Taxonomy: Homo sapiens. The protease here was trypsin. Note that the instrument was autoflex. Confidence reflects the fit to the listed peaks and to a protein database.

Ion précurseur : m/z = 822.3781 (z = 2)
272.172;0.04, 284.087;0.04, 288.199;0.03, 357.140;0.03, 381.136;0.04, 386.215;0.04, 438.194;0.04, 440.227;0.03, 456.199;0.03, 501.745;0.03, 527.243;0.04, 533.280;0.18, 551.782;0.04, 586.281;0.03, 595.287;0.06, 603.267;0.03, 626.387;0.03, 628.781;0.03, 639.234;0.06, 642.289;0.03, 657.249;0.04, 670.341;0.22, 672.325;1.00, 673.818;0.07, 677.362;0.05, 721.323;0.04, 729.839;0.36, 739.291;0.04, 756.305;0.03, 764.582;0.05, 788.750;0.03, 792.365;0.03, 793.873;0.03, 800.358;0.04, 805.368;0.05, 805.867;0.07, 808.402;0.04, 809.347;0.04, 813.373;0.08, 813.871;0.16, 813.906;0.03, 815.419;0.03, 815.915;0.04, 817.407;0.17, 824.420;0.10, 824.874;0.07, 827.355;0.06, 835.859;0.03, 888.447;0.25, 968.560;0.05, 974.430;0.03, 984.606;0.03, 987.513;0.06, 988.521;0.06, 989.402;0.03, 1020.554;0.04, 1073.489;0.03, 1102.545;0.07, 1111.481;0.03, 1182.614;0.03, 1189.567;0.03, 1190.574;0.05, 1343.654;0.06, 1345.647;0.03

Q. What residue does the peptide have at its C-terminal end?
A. Arginine (R).

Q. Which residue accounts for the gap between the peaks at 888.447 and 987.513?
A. For a gap of 99.066, the match is valine (V), with residue mass 99.068.

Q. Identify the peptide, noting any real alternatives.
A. GQDPGSDVAFHFNPR (prob. 99%)

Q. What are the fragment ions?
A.
- y2, 272.172
- b3-17, 284.087
- int(DPGS), 357.140
- b4-17, 381.136
- y3, 386.215
- int(PGSDVA), 527.243
- y4, 533.280
- y9^2+, 551.782
- y10-18^2+, 586.281
- y10^2+, 595.287
- b7-18, 639.234
- b7, 657.249
- y5, 670.341
- y12^2+, 672.325
- y13-17^2+, 721.323
- y13^2+, 729.839
- b8-17, 739.291
- b8, 756.305
- y14^2+, 793.873
- b9-18, 809.347
- prec-18^2+, 813.373
- prec-17^2+, 813.871
- y6, 817.407
- b9, 827.355
- y7, 888.447
- b10, 974.430
- y8, 987.513
- y8 isotope, 988.521
- y9, 1102.545
- b11, 1111.481
- y10, 1189.567
- y10 isotope, 1190.574
- y12, 1343.654